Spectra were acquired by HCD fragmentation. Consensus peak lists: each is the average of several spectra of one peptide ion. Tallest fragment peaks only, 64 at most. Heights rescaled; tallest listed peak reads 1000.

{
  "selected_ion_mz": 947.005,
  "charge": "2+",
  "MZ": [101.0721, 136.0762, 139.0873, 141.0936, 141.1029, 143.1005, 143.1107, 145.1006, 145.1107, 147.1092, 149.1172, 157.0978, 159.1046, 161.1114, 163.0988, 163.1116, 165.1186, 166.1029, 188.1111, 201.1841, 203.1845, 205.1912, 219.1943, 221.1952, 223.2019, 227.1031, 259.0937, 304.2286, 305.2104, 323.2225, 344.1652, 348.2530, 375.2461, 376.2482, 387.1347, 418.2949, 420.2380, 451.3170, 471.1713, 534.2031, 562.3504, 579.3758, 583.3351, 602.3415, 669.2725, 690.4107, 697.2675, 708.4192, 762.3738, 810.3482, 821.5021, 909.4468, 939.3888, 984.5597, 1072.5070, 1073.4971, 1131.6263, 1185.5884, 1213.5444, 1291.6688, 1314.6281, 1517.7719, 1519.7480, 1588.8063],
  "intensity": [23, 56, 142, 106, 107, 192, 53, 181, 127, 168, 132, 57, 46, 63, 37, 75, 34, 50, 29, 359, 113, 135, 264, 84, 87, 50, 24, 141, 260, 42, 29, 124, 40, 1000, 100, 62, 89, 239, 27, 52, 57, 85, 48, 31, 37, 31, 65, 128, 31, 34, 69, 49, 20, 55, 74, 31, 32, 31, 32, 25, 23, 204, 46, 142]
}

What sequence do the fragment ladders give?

In neutral form, the 2+ precursor at m/z 947.005 has a mass of 1891.995 Da.

y-ion ladder, read starting at the C-terminus, from H2O plus a proton (19.018):
y1 451.3170: +432.2992 = K(+304.21)
y2 579.3758: +128.0588 = Q
y3 708.4192: +129.0434 = E
y4 821.5021: +113.0829 = L/I
y5 984.5597: +163.0576 = Y
y6 1131.6263: +147.0666 = F
y ion 1291.6688: +160.0425 = a gap that fits C + G (order open)
y ion 1517.7719: +226.1031 = a gap that fits E + P (order open)
MH+ minus the last y ion: 375.23 = A with the terminal +304.21

Reading from the N-terminal end, the b series starts at a proton (1.007):
b1 376.2482: +375.2409 = A with the terminal +304.21
b3 602.3415: +226.0933 = a gap that fits E + P (order open)
b ion 762.3738: +160.0323 = a gap that fits C + G (order open)
b ion 909.4468: +147.0730 = F
b ion 1072.5070: +163.0602 = Y
b ion 1185.5884: +113.0814 = L/I
b ion 1314.6281: +129.0397 = E
What is left from the last b ion to MH+ less water: 560.36 = a gap that fits K(+304.21) + Q (order open)

Together the steps give [iTRAQ8plex]-A[226.0933 Da][160.0323 Da]FYLEQK[iTRAQ8plex], with each open stretch written as its mass. Leu and Ile weigh the same, so both are written L.

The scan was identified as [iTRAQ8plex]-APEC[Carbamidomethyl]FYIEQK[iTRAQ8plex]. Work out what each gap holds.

Gap 226.0933 -> PE (226.095)
Gap 160.0323 -> C[Carbamidomethyl] (160.031)
Whole peptide: calculated 1891.996 Da, measured 1891.995.

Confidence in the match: almost certain
Peak identities: 101.0721 (immonium Q) | 136.0762 (immonium Y) | 305.2104 (tag ion) | 348.2530 (a1) | 376.2482 (b1) | 387.1347 (int PEC[Carbamidomethyl]) | 451.3170 (y1) | 471.1713 (int C[Carbamidomethyl]FY) | 534.2031 (int PEC[Carbamidomethyl]F) | 562.3504 (y2-17) | 579.3758 (y2) | 602.3415 (b3) | 690.4107 (y3-18) | 697.2675 (int PEC[Carbamidomethyl]FY) | 708.4192 (y3) | 762.3738 (b4) | 810.3482 (int PEC[Carbamidomethyl]FYI) | 821.5021 (y4) | 909.4468 (b5) | 984.5597 (y5) | 1072.5070 (b6) | 1073.4971 (b6+i) | 1131.6263 (y6) | 1185.5884 (b7) | 1291.6688 (y7) | 1314.6281 (b8) | 1517.7719 (y9)